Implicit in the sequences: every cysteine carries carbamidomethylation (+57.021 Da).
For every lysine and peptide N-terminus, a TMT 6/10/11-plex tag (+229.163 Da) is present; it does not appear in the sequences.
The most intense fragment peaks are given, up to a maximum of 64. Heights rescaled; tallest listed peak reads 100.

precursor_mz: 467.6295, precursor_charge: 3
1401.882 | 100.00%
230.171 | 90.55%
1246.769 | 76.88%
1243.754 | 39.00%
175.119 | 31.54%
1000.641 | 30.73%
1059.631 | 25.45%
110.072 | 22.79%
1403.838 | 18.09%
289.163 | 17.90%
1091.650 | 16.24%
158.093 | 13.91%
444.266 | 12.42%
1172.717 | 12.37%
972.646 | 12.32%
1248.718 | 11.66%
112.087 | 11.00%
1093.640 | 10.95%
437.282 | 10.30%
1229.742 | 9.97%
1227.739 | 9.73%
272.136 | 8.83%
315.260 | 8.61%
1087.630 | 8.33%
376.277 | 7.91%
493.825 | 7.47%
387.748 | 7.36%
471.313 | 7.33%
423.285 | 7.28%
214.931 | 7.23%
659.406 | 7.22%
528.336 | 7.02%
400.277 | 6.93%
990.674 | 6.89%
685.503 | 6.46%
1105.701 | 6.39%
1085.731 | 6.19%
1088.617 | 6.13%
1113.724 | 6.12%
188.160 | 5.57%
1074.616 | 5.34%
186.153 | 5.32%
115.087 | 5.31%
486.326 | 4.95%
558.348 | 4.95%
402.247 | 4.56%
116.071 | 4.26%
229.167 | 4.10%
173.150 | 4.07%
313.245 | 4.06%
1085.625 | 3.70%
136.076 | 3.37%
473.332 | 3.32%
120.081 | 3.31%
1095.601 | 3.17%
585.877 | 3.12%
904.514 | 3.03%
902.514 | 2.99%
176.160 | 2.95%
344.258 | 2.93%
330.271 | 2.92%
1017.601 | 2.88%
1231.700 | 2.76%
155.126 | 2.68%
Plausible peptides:
1) LGAGNKIGGR (confidence 90%)
Modifications: only the fixed ones; Formula: C55[13C]8H111N17[15N]2O16; Precursor error: +0.1 ppm; Share of listed intensity explained: 27%; Cleavages seen: 6 of 9; From protein: Ribosomal RNA small subunit methyltransferase NEP1 (EMG1, Q92979); Position in protein: 32-41
Ion assignments: [(175.119, "y1"), (289.163, "y3"), (402.247, "y4"), (437.282, "y6^2"), (400.277, "b2"), (471.313, "b3"), (528.336, "b4"), (158.093, "y1-17"), (272.136, "y3-17"), (315.260, "a1"), (112.087, "imm R-17"), (230.171, "intact tag")]

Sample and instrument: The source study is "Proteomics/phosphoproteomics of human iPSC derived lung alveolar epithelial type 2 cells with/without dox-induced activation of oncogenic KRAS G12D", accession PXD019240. Organism(s): Homo sapiens. Conditions of this sample: strain: iPSC line with NKX2-1 GFP and SFTPC tdTomato reporters; material: iPSC-derived alveolar epithelial type 2 cells; genotype: doxycycline-inducible KRAS G12D in AAVS1; extract: whole proteome; tmt mix: doxycycline vs vehicle. Proteolysis was carried out with trypsin. MS instrument: Q Exactive HF-X. The peak lists were processed by MaxQuant, which moves fragments of known charge to their 1+ m/z.